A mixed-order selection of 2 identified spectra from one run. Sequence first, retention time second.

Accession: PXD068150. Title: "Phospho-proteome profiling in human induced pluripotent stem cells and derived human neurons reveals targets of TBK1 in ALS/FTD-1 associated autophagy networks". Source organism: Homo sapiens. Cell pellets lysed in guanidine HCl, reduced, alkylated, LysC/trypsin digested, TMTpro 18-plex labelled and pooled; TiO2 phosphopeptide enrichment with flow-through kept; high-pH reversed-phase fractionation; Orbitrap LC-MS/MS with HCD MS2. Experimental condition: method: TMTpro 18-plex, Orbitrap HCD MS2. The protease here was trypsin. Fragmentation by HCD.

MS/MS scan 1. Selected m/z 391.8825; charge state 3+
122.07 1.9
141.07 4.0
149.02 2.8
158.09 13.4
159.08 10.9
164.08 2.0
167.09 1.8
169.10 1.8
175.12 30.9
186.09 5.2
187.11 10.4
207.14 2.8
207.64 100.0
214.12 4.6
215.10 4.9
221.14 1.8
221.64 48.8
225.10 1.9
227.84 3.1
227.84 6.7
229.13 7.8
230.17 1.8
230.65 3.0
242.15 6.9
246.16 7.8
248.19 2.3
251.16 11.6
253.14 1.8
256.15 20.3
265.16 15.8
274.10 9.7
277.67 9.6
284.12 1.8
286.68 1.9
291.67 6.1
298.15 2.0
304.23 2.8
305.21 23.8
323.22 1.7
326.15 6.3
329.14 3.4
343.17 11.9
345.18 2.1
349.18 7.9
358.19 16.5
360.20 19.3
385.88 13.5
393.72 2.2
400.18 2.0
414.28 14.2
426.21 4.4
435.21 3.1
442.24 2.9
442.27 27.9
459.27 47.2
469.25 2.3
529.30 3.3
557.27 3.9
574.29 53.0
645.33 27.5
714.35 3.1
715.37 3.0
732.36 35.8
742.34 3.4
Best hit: [TMTpro]-HSADVNAR
Chance of being right: 99%
Matched peaks:
mz,ion
141.07,int(SA-H2O)
158.09,y1-NH3
159.08,int(SA)
175.12,y1
186.09,int(NA)
187.11,int(DV-CO)
214.12,int(VN)
215.10,int(DV)
221.64,b1^2
229.13,y2-NH3
246.16,y2
256.15,b2-H2O^2
265.16,b2^2
274.10,int(SAD)
291.67,b3-H2O^2
305.21,tag ion
329.14,int(DVN)
343.17,y3-NH3
349.18,b4-H2O^2
358.19,b4^2
360.20,y3
385.88,parent-H2O^3
400.18,int(ADVN)
414.28,a1
442.24,y4-NH3
442.27,b1
459.27,y4
529.30,b2
557.27,y5-NH3
574.29,y5
645.33,y6
714.35,y7-H2O
715.37,b4
732.36,y7
Eluted at 54.6 min

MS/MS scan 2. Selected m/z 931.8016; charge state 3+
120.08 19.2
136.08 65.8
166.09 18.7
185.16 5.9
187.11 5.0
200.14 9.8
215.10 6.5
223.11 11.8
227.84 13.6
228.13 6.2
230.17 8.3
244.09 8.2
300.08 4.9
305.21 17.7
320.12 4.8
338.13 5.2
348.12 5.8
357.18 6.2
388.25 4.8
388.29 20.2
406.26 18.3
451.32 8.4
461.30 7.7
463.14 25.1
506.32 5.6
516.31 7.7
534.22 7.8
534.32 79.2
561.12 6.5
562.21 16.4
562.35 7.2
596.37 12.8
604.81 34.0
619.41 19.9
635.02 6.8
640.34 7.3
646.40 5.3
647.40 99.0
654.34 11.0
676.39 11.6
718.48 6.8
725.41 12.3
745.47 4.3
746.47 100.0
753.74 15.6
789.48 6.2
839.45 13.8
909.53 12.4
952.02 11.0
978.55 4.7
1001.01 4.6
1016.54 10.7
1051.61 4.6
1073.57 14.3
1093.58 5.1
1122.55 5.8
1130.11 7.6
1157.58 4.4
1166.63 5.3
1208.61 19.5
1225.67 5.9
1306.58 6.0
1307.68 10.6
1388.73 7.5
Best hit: [TMTpro]-TQIVYS[Phospho]DDVYK[TMTpro]ENLVDGF
Chance of being right: 99%
Matched peaks:
mz,ion
120.08,Imm-F
136.08,Imm-Y
166.09,y1
187.11,int(DV-CO)
200.14,int(NL-CO)
215.10,int(DV)
223.11,y2
228.13,int(NL)
244.09,int(EN)
305.21,tag ion
320.12,y3-H2O
338.13,y3
357.18,int(ENL)
406.26,b1
506.32,a2
516.31,b2-H2O
534.32,b2
561.12,int(YS[Phospho]DD)
562.35,int(K[TMTpro]E)
596.37,int(YK[TMTpro])
619.41,a3
647.40,b3
676.39,int(K[TMTpro]EN)
718.48,a4
725.41,int(YK[TMTpro]E)
746.47,b4
789.48,int(K[TMTpro]ENL)
839.45,int(YK[TMTpro]EN)
909.53,b5
952.02,b11-H3PO4^2
978.55,b6-H3PO4
1001.01,b11^2
1016.54,b12-H3PO4^2
1073.57,b13-H3PO4^2
1093.58,b7-H3PO4
1122.55,b13^2
1130.11,b14-H3PO4^2
1208.61,b8-H3PO4
1225.67,y8
1306.58,b8
1307.68,b9-H3PO4
1388.73,y9
Eluted at 208.7 min